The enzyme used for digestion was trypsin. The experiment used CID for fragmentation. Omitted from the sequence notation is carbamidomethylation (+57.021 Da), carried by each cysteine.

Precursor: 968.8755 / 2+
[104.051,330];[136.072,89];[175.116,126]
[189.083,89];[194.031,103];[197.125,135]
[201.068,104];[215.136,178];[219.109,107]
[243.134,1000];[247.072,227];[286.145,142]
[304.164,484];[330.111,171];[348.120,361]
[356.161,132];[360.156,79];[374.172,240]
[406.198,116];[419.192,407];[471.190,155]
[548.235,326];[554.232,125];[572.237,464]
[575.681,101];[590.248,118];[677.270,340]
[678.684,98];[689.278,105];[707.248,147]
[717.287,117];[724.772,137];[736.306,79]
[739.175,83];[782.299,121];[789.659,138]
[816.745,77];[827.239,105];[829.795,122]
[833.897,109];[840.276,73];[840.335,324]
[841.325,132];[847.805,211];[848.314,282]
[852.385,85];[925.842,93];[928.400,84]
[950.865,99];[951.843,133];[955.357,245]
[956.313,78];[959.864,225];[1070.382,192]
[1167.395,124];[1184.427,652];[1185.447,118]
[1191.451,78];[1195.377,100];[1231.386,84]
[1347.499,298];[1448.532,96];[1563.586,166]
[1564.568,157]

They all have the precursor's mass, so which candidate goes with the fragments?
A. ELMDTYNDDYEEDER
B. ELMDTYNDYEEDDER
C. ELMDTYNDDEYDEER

Option: A; peptide: ELMDTYNDDYEEDER. The b and y ion matches total 18 for A, 15 for B and 16 for C.

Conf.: 99%
Fragment annotation:
* 175.116 = y1 +R
* 304.164 = y2 +E
* 419.192 = y3 +D
* 548.235 = y4 +E
* 677.270 = y5 +E
* 840.335 = y6 +Y
* 955.357 = y7 +D
* 1070.382 = y8 +D
* 1184.427 = y9 +N
* 1347.499 = y10 +Y
* 1448.532 = y11 +T
* 724.772 = y11^2+
* 1563.586 = y12 +D
* 782.299 = y12^2+
* 847.805 = y13^2+ +M
* 243.134 = b2 +EL
* 374.172 = b3 +M
* 590.248 = b5 +DT
* 1167.395 = y9-17
* 356.161 = b3-18
* 471.190 = b4-18
* 572.237 = b5-18
* 215.136 = a2
* 959.864 = prec-18^2+
* 247.072 = int. MD
* 330.111 = int. MDT-18
* 348.120 = int. MDT
* 360.156 = int. LMD
* 104.051 = immonium M
* 848.314 = y13^2+ M+1